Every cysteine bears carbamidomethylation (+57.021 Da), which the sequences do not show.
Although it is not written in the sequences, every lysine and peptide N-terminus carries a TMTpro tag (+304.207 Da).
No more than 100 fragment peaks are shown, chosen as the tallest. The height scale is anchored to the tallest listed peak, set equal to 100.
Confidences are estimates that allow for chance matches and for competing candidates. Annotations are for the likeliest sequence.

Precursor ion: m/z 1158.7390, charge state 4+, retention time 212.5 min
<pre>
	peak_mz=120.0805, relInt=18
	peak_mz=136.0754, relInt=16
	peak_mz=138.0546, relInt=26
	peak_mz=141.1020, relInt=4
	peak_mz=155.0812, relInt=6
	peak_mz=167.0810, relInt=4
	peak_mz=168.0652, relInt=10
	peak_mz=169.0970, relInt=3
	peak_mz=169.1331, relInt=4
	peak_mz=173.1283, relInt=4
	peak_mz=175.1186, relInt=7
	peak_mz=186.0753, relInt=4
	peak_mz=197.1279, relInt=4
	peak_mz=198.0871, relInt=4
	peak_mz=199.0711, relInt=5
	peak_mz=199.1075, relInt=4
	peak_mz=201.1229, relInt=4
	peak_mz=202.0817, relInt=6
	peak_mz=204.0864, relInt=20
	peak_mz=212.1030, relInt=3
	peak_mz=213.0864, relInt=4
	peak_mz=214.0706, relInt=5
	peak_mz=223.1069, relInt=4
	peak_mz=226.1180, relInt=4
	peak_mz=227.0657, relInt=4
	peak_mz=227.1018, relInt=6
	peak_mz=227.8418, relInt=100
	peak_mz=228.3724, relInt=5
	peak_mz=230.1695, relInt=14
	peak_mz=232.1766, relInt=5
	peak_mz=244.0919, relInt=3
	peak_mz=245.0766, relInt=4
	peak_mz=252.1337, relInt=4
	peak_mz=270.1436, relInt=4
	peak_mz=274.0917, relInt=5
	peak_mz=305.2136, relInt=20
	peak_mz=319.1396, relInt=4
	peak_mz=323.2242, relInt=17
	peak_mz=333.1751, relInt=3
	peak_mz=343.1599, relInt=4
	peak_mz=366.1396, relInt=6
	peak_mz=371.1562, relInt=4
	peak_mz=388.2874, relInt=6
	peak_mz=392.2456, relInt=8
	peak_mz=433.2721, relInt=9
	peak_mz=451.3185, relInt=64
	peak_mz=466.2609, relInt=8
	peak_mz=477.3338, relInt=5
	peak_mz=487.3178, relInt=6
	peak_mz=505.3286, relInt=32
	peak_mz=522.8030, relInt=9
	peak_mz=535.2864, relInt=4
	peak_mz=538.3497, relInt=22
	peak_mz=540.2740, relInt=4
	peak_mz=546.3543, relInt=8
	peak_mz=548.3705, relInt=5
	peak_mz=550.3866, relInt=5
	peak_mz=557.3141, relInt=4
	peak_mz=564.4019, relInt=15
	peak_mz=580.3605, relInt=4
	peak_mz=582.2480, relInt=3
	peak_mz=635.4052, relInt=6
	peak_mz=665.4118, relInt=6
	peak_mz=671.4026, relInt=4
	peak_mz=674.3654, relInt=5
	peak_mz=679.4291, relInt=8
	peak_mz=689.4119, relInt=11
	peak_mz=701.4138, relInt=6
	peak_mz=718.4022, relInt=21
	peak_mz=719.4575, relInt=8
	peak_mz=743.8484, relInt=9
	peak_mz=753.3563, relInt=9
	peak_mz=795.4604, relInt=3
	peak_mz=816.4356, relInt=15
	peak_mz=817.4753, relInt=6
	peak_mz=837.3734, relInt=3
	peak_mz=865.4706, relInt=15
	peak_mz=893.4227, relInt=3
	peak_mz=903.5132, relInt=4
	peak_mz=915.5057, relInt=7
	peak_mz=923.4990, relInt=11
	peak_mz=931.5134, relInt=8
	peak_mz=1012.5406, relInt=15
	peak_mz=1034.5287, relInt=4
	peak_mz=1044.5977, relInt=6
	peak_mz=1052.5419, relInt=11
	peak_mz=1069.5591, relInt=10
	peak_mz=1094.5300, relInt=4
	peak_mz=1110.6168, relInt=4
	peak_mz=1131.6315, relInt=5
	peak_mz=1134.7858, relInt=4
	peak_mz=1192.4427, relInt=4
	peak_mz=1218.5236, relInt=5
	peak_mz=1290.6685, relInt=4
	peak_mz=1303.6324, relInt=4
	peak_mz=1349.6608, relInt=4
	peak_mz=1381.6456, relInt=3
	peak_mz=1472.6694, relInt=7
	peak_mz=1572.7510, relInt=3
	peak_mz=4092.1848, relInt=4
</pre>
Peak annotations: 451.32 -> y(1)+ +K, 564.40 -> y(2)+ +L, 679.43 -> y(3)+ +D, 923.50 -> y(5)+ +DE, 1052.54 -> y(6)+ +E, 392.25 -> b(1)+ +S, 505.33 -> b(2)+ +L, 689.41 -> b(4)+ +PS, 817.48 -> b(5)+ +Q, 931.51 -> b(6)+ +N, 1044.60 -> b(7)+ +L, 1131.63 -> b(8)+ +S, 1034.53 -> y(6)-H2O+, 1349.66 -> y(9)-H3PO4+, 487.32 -> b(2)-H2O+, 671.40 -> b(4)-H2O+, 477.33 -> a(2)+, 903.51 -> a(6)+, 540.27 -> int. PSQNL, 120.08 -> imm. F, 136.08 -> imm. Y, 305.21 -> intact tag
Peptide call: SLPSQNLSQS[+79.9663]LS[+79.9663]NSFNSSYM[+15.9949]SSDNES[+79.9663]DIEDEDLK
Chance of being right: 10%
Close rivals: SLPSQNLSQS[+79.9663]LSNS[+79.9663]FNSSYM[+15.9949]SSDNES[+79.9663]DIEDEDLK 10%; SLPSQNLSQSLS[+79.9663]NS[+79.9663]FNSSYM[+15.9949]SSDNES[+79.9663]DIEDEDLK 5%; SLPSQNLSQS[+79.9663]LS[+79.9663]NS[+79.9663]FNSSYM[+15.9949]SSDNESDIEDEDLK 5%
Too few site-determining ions to place the modification firmly.

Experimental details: The sample comes from Homo sapiens. Experimental condition: method: TMTpro 18-plex, Orbitrap HCD MS2. Protease used: trypsin. Fragmentation by HCD.